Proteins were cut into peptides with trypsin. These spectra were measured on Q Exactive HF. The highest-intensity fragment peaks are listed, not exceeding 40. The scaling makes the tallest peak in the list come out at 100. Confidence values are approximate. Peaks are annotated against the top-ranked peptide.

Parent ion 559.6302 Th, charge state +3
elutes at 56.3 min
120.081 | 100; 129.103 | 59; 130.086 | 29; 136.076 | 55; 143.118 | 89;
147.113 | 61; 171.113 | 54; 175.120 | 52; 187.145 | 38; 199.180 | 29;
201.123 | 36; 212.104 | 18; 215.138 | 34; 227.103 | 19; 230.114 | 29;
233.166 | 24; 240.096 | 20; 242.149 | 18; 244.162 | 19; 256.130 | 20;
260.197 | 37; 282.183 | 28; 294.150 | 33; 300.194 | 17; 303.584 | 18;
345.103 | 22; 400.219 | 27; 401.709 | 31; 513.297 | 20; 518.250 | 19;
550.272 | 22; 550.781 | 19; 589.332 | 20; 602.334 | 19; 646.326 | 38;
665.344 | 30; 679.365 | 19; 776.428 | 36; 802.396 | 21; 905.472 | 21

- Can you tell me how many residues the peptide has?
  The peptide has 14 residues.

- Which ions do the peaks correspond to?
  147.113 (y1), 294.150 (y2), 776.428 (y6), 905.472 (y7), 171.113 (b2), 400.219 (b4), 513.297 (b5), 129.103 (y1-H2O), 130.086 (y1-NH3), 646.326 (y5-NH3), 143.118 (a2)

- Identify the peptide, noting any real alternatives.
  #1 AVQTLQMELQQIM(ox)K (0.99)

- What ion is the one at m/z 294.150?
  The peak at m/z 294.150 belongs to y2, i.e. the last 2 residues (MK), charge 1+.

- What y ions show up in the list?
  y1, y2, y6 and y7.